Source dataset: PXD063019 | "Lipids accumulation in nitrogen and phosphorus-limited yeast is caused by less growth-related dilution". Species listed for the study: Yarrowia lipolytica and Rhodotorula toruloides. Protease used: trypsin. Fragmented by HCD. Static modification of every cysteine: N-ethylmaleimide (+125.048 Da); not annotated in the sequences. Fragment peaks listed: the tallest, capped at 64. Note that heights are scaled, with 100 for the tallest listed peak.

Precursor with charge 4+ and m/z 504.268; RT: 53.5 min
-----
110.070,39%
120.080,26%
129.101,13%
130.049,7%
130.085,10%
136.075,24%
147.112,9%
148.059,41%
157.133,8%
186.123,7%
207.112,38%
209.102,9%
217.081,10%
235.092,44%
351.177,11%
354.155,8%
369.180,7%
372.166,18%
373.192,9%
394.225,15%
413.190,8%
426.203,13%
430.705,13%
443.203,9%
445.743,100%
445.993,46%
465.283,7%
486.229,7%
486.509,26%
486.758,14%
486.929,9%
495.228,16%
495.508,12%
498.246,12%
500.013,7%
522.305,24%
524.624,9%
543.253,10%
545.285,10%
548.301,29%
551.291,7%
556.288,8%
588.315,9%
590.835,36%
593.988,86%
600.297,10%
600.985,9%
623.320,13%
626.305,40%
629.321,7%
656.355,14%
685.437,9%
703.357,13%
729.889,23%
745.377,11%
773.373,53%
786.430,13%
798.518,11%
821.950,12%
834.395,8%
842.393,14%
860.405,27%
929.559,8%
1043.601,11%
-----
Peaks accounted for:
147.11	y1+
685.44	y6+
798.52	y7+
929.56	y8+
465.28	y8++
1043.60	y9+
522.31	y9++
590.84	y10++
394.23	y10+++
656.36	y11++
729.89	y12++
486.93	y12+++
786.43	y13++
524.62	y13+++
821.95	y14++
548.30	y14+++
593.99	y15+++
445.74	y15++++
486.51	y16++++
372.17	b3+
443.20	b4+
556.29	b5+
703.36	b6+
834.40	b7+
486.23	b8++
543.25	b9++
623.32	b16+++
129.10	y1-H2O+
130.09	y1-NH3+
354.16	b3-H2O+
207.11	a2+
500.01	precursor-NH3++++
209.10	int HA
110.07	imm H
120.08	imm F
136.08	imm Y
445.99	y15++++ iso1
486.76	y16++++ iso1
Call: AYHALFMHNMLIRPTAK
Assignment confidence: 99%
Could also be: none in contention
Modified residues: none | Chemical formula: C92H144N26O21S2 | Monoisotopic mass: 2013.0441 Da | Share of listed intensity explained: 65% | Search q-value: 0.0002 | Order not shown by the fragments: I12-A16
Probable second peptide in the scan: NVHFQFSE (2+), giving y1+ 148.06, y2+ 235.09, b3+ 351.18, b4+ 498.25, b5+ 626.31, b6+ 773.37, b7+ 860.41